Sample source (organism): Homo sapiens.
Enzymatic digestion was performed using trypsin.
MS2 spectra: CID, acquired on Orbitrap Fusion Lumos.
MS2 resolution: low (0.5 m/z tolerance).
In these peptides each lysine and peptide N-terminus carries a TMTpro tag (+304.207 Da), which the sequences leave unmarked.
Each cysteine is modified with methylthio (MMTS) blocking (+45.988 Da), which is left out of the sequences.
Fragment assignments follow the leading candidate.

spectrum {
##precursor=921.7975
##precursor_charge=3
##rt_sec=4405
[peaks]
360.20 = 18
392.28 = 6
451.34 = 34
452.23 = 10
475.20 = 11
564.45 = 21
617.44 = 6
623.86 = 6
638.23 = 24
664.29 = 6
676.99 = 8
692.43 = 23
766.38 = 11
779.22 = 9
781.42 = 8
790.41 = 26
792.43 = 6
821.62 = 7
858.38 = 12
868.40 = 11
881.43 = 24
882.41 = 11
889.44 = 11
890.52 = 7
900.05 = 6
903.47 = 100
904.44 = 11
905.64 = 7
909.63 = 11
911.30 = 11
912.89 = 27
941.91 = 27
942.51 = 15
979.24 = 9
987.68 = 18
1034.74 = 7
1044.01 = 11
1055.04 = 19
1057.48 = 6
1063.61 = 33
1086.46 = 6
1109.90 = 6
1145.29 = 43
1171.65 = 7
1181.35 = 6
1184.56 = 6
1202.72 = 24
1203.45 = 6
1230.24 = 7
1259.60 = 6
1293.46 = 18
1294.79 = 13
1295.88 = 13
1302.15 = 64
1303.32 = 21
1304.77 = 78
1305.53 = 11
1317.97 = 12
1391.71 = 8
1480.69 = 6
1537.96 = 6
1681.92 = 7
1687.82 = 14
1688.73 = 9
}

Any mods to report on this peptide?
No, none to report.

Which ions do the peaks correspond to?
360.20 -> y_3, 475.20 -> y_4, 790.41 -> y_7, 1480.69 -> y_10, 868.40 -> y_13++, 941.91 -> y_14++, 1063.61 -> y_16++, 392.28 -> b_1, 638.23 -> b_3, 766.38 -> b_4, 881.43 -> b_5, 1184.56 -> b_8, 858.38 -> b_10++, 987.68 -> b_12++, 1044.01 -> b_13++, 1145.29 -> b_15++, 1202.72 -> b_16++, 1259.60 -> b_17++, 781.42 -> y_11-H2O++, 1057.48 -> a_7, 882.41 -> b_5 isotope

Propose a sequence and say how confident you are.
  SMDQDFGVVKEEISDDNAR | 99%